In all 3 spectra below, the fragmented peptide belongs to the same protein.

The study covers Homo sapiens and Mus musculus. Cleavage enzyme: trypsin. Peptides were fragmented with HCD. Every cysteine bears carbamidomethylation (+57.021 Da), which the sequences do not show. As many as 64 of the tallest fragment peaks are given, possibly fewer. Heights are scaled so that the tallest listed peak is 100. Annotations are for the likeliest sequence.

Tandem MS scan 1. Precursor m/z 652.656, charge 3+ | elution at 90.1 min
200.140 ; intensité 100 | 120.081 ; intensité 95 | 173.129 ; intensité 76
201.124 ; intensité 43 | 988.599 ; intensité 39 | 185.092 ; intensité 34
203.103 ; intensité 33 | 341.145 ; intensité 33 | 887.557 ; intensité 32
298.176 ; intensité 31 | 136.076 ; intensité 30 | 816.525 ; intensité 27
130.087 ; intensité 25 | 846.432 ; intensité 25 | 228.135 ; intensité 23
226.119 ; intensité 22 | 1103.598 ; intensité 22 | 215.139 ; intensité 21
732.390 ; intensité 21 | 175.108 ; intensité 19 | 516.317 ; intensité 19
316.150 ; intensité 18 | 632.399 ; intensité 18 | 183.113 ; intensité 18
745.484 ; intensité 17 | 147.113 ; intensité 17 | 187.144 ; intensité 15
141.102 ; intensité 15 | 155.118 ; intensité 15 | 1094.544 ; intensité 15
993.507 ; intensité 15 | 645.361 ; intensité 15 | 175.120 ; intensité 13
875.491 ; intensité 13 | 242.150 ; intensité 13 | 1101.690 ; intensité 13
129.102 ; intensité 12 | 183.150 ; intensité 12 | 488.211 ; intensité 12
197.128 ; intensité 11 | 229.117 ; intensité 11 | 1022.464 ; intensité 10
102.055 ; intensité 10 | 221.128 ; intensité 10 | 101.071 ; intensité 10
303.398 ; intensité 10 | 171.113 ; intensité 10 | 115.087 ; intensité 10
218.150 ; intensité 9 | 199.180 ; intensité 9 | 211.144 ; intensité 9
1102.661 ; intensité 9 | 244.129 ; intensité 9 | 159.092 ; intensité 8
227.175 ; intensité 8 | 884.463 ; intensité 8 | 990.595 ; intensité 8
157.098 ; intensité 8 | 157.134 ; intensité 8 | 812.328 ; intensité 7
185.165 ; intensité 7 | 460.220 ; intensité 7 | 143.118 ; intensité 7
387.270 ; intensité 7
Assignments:
m/z 101.071: immonium Q
m/z 102.055: immonium E
m/z 120.081: immonium F
m/z 175.120: y1
m/z 200.140: a2
m/z 228.135: b2
m/z 341.145: internal PQD
m/z 387.270: y3
m/z 516.317: y4
m/z 645.361: y5
m/z 732.390: y6
m/z 846.432: y7
m/z 993.507: y8
m/z 1094.544: y9
Proposed peptide: NIPQDFFTFNSEEIVR [0.99]
Likely also present: TTLTAAITTVLAK [z=2] - y1 147.113, b2 203.103, y2 218.150, y6 632.399, y7 745.484, y8 816.525, y9 887.557, y11 1101.690

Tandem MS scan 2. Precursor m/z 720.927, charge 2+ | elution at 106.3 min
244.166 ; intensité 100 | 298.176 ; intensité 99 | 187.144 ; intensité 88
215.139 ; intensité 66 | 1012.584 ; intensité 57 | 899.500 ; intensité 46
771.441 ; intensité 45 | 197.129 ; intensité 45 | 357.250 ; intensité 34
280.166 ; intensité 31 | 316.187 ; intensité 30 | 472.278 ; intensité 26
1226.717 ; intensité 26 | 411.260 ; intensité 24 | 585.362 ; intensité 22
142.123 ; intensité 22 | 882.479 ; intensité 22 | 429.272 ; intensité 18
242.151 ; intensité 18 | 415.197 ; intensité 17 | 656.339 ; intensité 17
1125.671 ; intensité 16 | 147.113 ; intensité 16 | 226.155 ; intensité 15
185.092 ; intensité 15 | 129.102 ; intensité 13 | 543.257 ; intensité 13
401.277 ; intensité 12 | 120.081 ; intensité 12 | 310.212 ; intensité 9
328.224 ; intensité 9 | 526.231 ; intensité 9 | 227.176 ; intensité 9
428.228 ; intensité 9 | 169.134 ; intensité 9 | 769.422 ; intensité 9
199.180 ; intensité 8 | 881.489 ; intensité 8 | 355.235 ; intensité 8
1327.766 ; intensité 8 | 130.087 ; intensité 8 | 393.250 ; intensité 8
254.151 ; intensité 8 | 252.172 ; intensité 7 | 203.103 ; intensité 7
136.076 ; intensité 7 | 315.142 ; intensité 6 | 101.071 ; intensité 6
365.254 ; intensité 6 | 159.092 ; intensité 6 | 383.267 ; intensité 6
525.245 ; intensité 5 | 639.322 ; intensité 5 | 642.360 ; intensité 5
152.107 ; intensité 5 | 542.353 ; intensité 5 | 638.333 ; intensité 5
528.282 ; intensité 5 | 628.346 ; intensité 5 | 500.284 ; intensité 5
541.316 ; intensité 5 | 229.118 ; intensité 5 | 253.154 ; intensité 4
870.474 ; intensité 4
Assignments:
m/z 101.071: immonium Q
m/z 129.102: y1-H2O
m/z 130.087: y1-NH3
m/z 147.113: y1
m/z 159.092: immonium W
m/z 185.092: internal TT-H2O
m/z 187.144: a2
m/z 197.129: b2-H2O
m/z 199.180: internal LL-CO
m/z 203.103: internal TT
m/z 215.139: b2
m/z 226.155: y2-H2O
m/z 227.176: internal LL
m/z 229.118: internal LD
m/z 242.151: internal LQ
m/z 244.166: y2
m/z 298.176: b3-H2O
m/z 310.212: internal TLL-H2O
m/z 316.187: b3
m/z 328.224: internal TLL
m/z 355.235: internal LLQ
m/z 357.250: y3
m/z 401.277: a4
m/z 411.260: b4-H2O
m/z 415.197: internal WLD
m/z 428.228: internal LQW
m/z 429.272: b4
m/z 472.278: y4
m/z 528.282: internal WLDL
m/z 541.316: internal LLQW
m/z 542.353: b5
m/z 543.257: internal QWLD
m/z 585.362: y5
m/z 771.441: y6
m/z 881.489: y7-H2O
m/z 882.479: y7-NH3
m/z 899.500: y7
m/z 1012.584: y8
m/z 1125.671: y9
m/z 1226.717: y10
m/z 1327.766: y11
Proposed peptide: ITTLLQWLDLPK [0.99]

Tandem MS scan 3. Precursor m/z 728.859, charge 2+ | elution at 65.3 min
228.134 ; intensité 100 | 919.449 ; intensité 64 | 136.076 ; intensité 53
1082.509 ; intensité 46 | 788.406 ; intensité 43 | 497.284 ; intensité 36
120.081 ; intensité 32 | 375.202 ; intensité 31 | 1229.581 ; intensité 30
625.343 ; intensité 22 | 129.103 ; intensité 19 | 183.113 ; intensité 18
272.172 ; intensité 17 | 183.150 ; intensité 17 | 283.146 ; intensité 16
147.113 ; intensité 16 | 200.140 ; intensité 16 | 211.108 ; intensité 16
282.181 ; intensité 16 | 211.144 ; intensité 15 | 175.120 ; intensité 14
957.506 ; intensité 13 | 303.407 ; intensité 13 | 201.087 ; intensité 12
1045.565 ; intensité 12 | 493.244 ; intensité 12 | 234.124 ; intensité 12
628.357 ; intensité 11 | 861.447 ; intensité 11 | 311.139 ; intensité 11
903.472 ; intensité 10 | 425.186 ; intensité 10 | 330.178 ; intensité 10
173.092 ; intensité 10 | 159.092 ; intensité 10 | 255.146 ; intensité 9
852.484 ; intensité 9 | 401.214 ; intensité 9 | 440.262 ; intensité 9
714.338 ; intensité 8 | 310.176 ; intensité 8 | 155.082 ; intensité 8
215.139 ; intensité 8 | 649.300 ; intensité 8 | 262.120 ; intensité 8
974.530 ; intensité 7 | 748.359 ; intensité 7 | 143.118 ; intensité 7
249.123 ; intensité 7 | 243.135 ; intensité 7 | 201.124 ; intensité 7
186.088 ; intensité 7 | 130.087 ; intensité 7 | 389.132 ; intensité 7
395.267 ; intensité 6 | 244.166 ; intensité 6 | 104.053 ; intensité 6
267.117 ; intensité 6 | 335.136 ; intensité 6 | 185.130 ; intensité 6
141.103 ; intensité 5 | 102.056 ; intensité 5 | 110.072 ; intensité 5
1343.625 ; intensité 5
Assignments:
m/z 104.053: immonium M
m/z 120.081: immonium F
m/z 136.076: immonium Y
m/z 155.082: internal GP
m/z 175.120: y1
m/z 186.088: internal QG
m/z 200.140: a2
m/z 211.108: b2-NH3
m/z 228.134: b2
m/z 234.124: internal NF-CO
m/z 255.146: y2-NH3
m/z 262.120: internal NF
m/z 272.172: y2
m/z 283.146: internal FY-CO
m/z 311.139: internal FY
m/z 375.202: b3
m/z 425.186: internal NFY
m/z 440.262: y4
m/z 497.284: y5
m/z 625.343: y6
m/z 788.406: y7
m/z 919.449: y8
m/z 1082.509: y9
m/z 1229.581: y10
m/z 1343.625: y11
Proposed peptide: INFYMYQGPAPR [0.99]
Likely also present: AEPLALIVSHDYK [z=2] - y1 147.113, b2 201.087, y2 310.176, y6 748.359, y7 861.447, y8 974.530, y9 1045.565

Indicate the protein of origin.
Ectonucleotide pyrophosphatase/phosphodiesterase family member 3 (Enpp3, Q6DYE8, Mus musculus).

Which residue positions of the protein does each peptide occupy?
ITTLLQWLDLPK (299-310), INFYMYQGPAPR (393-404), NIPQDFFTFNSEEIVR (409-424).

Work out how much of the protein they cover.
Covered: 40 of 874 residues = 5%.